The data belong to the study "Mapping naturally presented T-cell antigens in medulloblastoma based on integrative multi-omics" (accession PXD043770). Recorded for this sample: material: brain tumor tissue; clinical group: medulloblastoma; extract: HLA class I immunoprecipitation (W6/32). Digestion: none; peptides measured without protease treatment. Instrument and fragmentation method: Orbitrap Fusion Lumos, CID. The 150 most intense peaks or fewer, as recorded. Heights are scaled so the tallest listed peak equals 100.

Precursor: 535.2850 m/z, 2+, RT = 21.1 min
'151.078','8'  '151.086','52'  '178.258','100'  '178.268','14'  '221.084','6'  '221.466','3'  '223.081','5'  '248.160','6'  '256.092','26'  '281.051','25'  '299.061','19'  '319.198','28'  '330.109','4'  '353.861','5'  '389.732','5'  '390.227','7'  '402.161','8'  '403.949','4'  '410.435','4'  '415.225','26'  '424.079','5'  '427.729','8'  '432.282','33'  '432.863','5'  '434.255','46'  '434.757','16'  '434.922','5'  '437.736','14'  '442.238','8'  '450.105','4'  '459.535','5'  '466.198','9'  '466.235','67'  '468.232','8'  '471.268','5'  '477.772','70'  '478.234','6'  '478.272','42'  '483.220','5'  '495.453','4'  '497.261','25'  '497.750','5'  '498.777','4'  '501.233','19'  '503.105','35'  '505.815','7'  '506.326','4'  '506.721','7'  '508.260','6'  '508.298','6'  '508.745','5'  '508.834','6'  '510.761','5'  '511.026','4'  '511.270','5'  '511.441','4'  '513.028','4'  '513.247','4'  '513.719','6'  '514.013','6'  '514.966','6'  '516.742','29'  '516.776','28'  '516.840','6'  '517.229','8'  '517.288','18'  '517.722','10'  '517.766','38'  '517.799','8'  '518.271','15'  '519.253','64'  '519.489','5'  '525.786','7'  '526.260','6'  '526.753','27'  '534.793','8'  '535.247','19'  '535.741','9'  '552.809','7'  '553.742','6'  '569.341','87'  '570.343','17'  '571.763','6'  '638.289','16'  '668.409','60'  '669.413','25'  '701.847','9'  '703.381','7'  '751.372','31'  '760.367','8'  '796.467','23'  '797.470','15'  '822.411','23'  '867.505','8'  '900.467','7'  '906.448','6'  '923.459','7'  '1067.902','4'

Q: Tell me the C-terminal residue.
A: It is lysine (K).

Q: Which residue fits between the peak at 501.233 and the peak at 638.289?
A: For a gap of 137.056, the match is histidine (H), with residue mass 137.059.

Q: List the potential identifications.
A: DSAQVHIATK
Reliability: 99%
Not ruled out: none

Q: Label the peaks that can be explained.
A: 569.341 (y5), 477.772 (y9(2+)), 668.409 (y6), 434.255 (y8(2+)), 478.272 (y9(2+) iso1), 432.282 (y4), 751.372 (b7), 319.198 (y3), 256.092 (b3-H2O), 669.413 (y6 iso1), 796.467 (y7), 822.411 (b8), 501.233 (b5), 570.343 (y5 iso1), 638.289 (b6), 434.757 (y8(2+) iso1), 797.470 (y7 iso1), 867.505 (y8), 402.161 (b4), 923.459 (b9), 390.227 (y7-NH3(2+)), 248.160 (y2), 389.732 (y7-H2O(2+)), 483.220 (b5-H2O)

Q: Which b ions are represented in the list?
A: b4, b5, b6, b7, b8 and b9.

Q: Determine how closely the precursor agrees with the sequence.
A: -0.9 ppm, based on a calculated m/z of 535.2855.

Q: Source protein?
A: A-kinase anchor protein 11 (AKAP11, Q9UKA4), residues 815 to 824.